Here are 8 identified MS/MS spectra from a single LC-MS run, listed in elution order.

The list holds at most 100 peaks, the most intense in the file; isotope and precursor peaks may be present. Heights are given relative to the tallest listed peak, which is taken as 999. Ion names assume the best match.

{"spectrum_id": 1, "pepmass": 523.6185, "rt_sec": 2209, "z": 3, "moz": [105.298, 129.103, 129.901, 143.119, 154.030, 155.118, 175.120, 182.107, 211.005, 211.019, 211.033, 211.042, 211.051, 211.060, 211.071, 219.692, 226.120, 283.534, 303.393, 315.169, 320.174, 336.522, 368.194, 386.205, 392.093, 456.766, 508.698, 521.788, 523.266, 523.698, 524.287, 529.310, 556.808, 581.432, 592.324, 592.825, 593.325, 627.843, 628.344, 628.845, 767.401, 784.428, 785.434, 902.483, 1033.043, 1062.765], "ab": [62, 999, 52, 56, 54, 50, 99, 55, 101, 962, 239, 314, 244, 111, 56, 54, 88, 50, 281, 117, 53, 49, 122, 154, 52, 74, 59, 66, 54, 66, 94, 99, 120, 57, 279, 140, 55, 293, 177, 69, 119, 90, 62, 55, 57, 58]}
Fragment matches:
175.120: y1
784.428: y7
456.766: y8^2+
556.808: y10^2+
592.324: y11^2+
627.843: y12^2+
315.169: b3
386.205: b4
368.194: b4-H2O
767.401: b8-H2O
226.120: internal PAG
592.825: y11^2+ iso1
593.325: y11^2+ iso2
628.344: y12^2+ iso1
628.845: y12^2+ iso2
785.434: y7 iso1
Putative IDs: {"ADKAAAEKPAGRPMR": "90%"}
Modifications: none | Chemical formula: C65H113N23O20S | Protein's organism: Drosophila melanogaster

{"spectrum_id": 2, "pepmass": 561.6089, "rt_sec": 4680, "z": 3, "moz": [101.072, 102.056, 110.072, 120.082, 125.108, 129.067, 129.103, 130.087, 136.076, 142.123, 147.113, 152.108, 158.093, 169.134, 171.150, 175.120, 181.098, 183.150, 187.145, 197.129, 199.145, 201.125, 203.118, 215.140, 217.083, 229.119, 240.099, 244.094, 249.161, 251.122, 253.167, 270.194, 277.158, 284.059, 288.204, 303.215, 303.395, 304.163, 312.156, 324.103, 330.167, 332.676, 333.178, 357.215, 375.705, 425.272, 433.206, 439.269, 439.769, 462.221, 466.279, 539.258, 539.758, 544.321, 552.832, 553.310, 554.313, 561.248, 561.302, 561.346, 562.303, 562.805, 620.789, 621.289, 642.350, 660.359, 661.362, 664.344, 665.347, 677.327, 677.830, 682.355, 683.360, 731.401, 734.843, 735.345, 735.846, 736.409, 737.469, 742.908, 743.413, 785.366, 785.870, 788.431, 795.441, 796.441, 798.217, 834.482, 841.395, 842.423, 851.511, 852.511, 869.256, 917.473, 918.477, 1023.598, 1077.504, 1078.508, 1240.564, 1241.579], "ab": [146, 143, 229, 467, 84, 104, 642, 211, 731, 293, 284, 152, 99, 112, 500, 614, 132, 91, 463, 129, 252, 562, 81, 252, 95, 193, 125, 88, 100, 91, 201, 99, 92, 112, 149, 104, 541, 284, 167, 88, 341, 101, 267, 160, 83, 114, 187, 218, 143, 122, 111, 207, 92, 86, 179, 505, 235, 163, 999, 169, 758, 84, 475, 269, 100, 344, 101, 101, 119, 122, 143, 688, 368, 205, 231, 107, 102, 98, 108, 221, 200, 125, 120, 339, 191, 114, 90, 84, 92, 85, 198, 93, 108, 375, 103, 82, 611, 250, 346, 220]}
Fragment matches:
175.120: y1
304.163: y2
433.206: y3
788.431: y6
917.473: y7
1077.504: y8
539.258: y8^2+
1240.564: y9
620.789: y9^2+
677.327: y10^2+
734.843: y11^2+
785.366: y12^2+
215.140: b2
330.167: b3
158.093: y1-NH3
197.129: b2-H2O
312.156: b3-H2O
187.145: a2
102.056: E immonium
136.076: Y immonium
539.758: y8^2+ iso1
621.289: y9^2+ iso1
677.830: y10^2+ iso1
735.345: y11^2+ iso1
735.846: y11^2+ iso2
785.870: y12^2+ iso1
918.477: y7 iso1
1078.508: y8 iso1
Putative IDs: {"LTDIYC(cam)ENLKEER": "99%"}
Modifications: carbamidomethylation on C6 | Chemical formula: C71H115N19O26S | Protein's organism: Drosophila melanogaster

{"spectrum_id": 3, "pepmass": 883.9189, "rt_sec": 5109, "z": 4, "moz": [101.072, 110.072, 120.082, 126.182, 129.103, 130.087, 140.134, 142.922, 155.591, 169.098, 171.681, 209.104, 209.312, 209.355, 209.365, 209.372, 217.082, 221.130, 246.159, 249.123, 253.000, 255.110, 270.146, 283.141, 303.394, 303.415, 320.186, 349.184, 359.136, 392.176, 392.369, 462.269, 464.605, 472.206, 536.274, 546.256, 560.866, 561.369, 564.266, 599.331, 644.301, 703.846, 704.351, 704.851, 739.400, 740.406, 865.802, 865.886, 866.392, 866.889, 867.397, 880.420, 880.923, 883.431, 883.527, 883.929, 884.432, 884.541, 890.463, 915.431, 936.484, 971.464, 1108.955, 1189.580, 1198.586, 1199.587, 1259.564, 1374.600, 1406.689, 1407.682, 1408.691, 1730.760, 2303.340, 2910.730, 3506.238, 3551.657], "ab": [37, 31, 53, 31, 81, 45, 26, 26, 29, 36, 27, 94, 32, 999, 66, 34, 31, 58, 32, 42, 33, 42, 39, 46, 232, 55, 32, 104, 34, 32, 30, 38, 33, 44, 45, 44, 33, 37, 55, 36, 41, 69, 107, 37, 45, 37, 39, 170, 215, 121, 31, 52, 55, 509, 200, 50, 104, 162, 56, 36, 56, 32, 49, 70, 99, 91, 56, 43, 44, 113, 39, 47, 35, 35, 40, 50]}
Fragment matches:
349.184: y3
462.269: y4
599.331: y5
971.464: y8
1259.564: y11
1374.600: y12
1730.760: y16
865.886: y16^2+
915.431: y17^2+
249.123: b2
564.266: b5
1189.580: b11
546.256: b5-H2O
221.130: a2
536.274: a5
270.146: internal PAT
472.206: internal PATSD
101.072: Q immonium
110.072: H immonium
120.082: F immonium
866.392: y16^2+ iso1
866.889: y16^2+ iso2
867.397: y16^2+ iso3
Putative IDs: {"FTSEVPAKAEEIEGGASVPATSDNSSQDEHISSR": "90%"}
Modifications: none | Chemical formula: C146H230N42O60 | Protein's organism: Drosophila melanogaster

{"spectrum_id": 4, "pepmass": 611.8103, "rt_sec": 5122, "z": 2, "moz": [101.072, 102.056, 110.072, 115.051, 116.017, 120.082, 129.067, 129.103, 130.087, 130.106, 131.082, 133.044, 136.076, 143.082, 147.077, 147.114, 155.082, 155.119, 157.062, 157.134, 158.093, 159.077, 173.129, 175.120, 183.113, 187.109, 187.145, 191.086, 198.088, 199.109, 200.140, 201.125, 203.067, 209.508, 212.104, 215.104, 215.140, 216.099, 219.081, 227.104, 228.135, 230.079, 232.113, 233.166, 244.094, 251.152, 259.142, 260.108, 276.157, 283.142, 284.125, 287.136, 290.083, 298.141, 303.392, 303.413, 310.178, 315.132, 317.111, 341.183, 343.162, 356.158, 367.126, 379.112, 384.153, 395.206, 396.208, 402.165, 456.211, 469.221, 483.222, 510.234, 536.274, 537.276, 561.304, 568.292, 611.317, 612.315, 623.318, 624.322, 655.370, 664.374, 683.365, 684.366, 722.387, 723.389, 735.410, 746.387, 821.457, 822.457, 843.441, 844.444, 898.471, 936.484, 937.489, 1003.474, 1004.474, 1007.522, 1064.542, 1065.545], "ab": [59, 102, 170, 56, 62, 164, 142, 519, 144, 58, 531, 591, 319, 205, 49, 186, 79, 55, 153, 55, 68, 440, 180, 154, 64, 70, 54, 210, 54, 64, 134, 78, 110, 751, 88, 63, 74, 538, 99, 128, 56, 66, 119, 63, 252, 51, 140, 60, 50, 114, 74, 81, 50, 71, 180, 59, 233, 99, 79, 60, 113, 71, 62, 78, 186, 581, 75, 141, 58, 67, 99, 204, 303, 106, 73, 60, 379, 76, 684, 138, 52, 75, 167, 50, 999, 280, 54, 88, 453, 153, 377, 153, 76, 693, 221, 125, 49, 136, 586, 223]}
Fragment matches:
175.120: y1
395.206: y3
510.234: y4
623.318: y5
722.387: y6
821.457: y7
936.484: y8
1007.522: y9
1064.542: y10
568.292: y11^2+
159.077: b2
216.099: b3
287.136: b4
402.165: b5
158.093: y1-NH3
198.088: b3-H2O
384.153: b5-H2O
483.222: b6-H2O
131.082: a2
259.142: a4
101.072: internal AG-CO
129.067: internal AG
187.109: internal DV-CO
215.104: internal DV
244.094: internal GAD
315.132: internal AGAD
343.162: internal GADV
136.076: Y immonium
396.208: y3 iso1
624.322: y5 iso1
723.389: y6 iso1
822.457: y7 iso1
937.489: y8 iso1
1065.545: y10 iso1
Putative IDs: {"SAGADVVLDGYR": "99%"}
Modifications: none | Chemical formula: C52H83N15O19 | Protein's organism: Drosophila melanogaster

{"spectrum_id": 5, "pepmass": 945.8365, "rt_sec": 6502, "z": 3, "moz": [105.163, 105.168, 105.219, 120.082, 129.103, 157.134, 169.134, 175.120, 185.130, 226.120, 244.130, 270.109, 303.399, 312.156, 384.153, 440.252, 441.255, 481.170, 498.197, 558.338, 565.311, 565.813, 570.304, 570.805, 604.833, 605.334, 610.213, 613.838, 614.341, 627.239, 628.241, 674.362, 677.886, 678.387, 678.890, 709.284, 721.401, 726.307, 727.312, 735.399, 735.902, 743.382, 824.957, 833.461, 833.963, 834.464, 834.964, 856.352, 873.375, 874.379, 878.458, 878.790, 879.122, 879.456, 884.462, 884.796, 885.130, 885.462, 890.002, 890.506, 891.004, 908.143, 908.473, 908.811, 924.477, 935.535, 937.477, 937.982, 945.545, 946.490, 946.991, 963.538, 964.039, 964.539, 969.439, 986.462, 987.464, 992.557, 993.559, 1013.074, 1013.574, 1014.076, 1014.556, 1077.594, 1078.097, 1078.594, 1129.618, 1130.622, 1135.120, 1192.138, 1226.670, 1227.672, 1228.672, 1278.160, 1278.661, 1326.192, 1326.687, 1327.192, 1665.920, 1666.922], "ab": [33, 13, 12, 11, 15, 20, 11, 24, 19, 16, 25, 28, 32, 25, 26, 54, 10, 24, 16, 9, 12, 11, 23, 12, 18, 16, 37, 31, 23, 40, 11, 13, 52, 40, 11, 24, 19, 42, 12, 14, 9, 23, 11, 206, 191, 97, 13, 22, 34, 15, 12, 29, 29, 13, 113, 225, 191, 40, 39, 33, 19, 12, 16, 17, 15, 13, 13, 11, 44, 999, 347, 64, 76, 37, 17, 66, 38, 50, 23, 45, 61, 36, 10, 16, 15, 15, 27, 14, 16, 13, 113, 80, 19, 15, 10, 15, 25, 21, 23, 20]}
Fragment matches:
175.120: y1
558.338: y5
721.401: y6
935.535: y8
992.557: y9
1129.618: y10
565.311: y10^2+
1226.670: y11
613.838: y11^2+
677.886: y12^2+
735.399: y13^2+
1665.920: y15
833.461: y15^2+
890.002: y16^2+
963.538: y17^2+
1013.074: y18^2+
1077.594: y19^2+
1326.192: y24^2+
884.462: y24^3+
908.143: y25^3+
185.130: b2
604.833: y11-H2O^2+
157.134: a2
226.120: internal APG
270.109: internal PGD
312.156: internal PVD
384.153: internal PGDN
440.252: internal PVDK
498.197: internal PGDNN
627.239: internal PGDNNE
674.362: internal PVDKPH
120.082: F immonium
441.255: internal PVDK iso1
565.813: y10^2+ iso1
605.334: y11-H2O^2+ iso1
614.341: y11^2+ iso1
628.241: internal PGDNNE iso1
678.387: y12^2+ iso1
678.890: y12^2+ iso2
735.902: y13^2+ iso1
833.963: y15^2+ iso1
834.464: y15^2+ iso2
834.964: y15^2+ iso3
884.796: y24^3+ iso1
885.130: y24^3+ iso2
885.462: y24^3+ iso3
890.506: y16^2+ iso1
891.004: y16^2+ iso2
908.473: y25^3+ iso1
908.811: y25^3+ iso2
964.039: y17^2+ iso1
964.539: y17^2+ iso2
993.559: y9 iso1
1013.574: y18^2+ iso1
1014.076: y18^2+ iso2
1078.097: y19^2+ iso1
1078.594: y19^2+ iso2
1130.622: y10 iso1
1227.672: y11 iso1
1228.672: y11 iso2
1326.687: y24^2+ iso1
1327.192: y24^2+ iso2
1666.922: y15 iso1
Putative IDs: {"IAPGDNNEVFIPVDKPHGTIYAQLAR": "99%"}
Modifications: none | Chemical formula: C128H199N35O38

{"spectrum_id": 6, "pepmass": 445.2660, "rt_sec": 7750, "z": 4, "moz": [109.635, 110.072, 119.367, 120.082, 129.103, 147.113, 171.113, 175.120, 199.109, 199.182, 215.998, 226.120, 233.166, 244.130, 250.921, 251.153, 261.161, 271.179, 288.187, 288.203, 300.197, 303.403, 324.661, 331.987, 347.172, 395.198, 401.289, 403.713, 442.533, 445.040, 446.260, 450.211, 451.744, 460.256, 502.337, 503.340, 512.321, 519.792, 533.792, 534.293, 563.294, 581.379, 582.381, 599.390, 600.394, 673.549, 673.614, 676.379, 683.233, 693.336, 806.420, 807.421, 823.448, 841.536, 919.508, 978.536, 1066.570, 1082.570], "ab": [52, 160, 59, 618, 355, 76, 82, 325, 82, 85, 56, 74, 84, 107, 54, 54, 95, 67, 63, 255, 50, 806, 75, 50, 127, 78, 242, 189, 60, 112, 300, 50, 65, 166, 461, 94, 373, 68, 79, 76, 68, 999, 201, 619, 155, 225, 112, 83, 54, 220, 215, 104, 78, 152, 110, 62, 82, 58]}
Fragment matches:
175.120: y1
288.203: y2
401.289: y3
502.337: y4
599.390: y5
300.197: y5^2+
244.130: b2
693.336: b6
347.172: b6^2+
806.420: b7
403.713: b7^2+
919.508: b8
460.256: b8^2+
1066.570: b9
533.792: b9^2+
271.179: y2-NH3
581.379: y5-H2O
841.536: y7-H2O
226.120: b2-H2O
395.198: b7-NH3^2+
451.744: b8-NH3^2+
171.113: internal PT-CO
199.109: internal PT
233.166: internal IF-CO
251.153: internal HL
261.161: internal IF
450.211: internal PNTH
563.294: internal PNTHL
676.379: internal PNTHLI
110.072: H immonium
120.082: F immonium
503.340: y4 iso1
534.293: b9^2+ iso1
582.381: y5-H2O iso1
600.394: y5 iso1
807.421: b7 iso1
Putative IDs: {"KDPNTHLIFLPTLLR": "99%"}
Modifications: none | Chemical formula: C83H136N22O21 | Protein's organism: Drosophila melanogaster

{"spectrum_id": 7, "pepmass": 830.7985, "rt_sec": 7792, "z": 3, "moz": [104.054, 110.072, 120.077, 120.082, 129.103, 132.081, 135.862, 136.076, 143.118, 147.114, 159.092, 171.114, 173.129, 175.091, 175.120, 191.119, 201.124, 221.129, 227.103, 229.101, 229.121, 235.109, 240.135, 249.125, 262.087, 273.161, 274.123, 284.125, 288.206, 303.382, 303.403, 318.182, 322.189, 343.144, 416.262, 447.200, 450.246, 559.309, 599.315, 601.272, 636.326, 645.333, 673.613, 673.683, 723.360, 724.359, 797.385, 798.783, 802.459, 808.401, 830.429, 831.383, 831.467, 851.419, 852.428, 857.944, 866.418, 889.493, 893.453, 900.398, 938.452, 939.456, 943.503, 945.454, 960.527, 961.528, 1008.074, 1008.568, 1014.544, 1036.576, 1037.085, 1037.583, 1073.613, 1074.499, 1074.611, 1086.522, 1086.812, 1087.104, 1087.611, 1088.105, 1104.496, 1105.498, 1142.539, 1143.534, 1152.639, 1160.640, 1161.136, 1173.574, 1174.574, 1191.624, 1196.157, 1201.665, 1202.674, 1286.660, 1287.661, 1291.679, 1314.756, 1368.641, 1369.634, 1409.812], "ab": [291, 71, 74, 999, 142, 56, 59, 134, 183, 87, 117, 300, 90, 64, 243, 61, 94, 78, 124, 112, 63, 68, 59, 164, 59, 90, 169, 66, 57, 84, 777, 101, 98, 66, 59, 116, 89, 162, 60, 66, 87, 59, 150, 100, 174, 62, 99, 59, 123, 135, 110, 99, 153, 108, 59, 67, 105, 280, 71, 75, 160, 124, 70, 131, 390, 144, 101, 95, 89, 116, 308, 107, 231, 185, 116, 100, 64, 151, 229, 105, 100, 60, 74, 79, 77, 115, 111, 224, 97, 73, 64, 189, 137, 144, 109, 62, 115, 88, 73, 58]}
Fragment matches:
175.120: y1
802.459: y7
889.493: y8
960.527: y9
1073.613: y10
1201.665: y11
1314.756: y12
1008.074: y19^2+
1036.576: y20^2+
1087.104: y21^2+
1160.640: y22^2+
1196.157: y23^2+
171.114: b2
318.182: b3
943.503: y9-NH3
1409.812: y13-H2O
143.118: a2
120.082: F immonium
961.528: y9 iso1
1008.568: y19^2+ iso1
1074.611: y10 iso1
1087.611: y21^2+ iso1
1088.105: y21^2+ iso2
1161.136: y22^2+ iso1
1202.674: y11 iso1
Putative IDs: {"VAFTGSTDVGKLIQLASGNTNLKR": "99%"}
Modifications: none | Chemical formula: C108H184N32O35

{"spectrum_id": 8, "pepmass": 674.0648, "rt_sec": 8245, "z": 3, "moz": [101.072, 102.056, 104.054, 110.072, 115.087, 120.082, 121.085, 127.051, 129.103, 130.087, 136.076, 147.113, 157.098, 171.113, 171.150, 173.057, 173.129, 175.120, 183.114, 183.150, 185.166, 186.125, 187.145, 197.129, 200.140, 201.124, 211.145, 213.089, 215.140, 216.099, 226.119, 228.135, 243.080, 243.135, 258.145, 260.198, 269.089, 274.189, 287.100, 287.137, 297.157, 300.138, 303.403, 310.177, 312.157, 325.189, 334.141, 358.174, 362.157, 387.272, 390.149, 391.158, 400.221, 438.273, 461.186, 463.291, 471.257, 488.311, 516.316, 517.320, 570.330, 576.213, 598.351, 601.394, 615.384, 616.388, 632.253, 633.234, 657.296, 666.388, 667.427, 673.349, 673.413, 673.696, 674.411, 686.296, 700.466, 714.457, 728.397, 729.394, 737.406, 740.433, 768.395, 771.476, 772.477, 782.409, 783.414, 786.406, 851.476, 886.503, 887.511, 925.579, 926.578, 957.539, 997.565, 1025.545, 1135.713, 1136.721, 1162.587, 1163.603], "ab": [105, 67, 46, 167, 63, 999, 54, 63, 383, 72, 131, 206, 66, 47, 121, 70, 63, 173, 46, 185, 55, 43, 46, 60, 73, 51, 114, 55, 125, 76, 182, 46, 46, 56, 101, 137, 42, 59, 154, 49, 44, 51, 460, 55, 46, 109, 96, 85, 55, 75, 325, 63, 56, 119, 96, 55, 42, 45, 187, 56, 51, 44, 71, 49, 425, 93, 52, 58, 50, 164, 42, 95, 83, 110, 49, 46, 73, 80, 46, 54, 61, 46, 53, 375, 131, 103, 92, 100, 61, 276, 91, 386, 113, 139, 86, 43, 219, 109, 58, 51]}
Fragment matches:
147.113: y1
260.198: y2
488.311: y4
601.394: y5
700.466: y6
925.579: y8
463.291: y8^2+
1135.713: y10
157.098: b2
258.145: b3
786.406: b8
130.087: y1-NH3
768.395: b8-H2O
129.103: a2
101.072: Q immonium
102.056: E immonium
926.578: y8 iso1
1136.721: y10 iso1
Putative IDs: {"GVTLESQAVPIPQVLIDIK": "99%"}
Modifications: none | Chemical formula: C92H158N22O28 | Protein's organism: Drosophila melanogaster

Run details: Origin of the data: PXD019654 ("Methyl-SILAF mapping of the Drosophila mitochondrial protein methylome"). In terms of species, the sample is from Drosophila melanogaster. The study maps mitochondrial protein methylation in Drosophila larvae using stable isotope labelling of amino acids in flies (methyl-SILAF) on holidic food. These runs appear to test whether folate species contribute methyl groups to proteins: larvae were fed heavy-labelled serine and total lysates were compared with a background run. The peptides come from proteins digested with trypsin. Tandem mass spectra were obtained by HCD.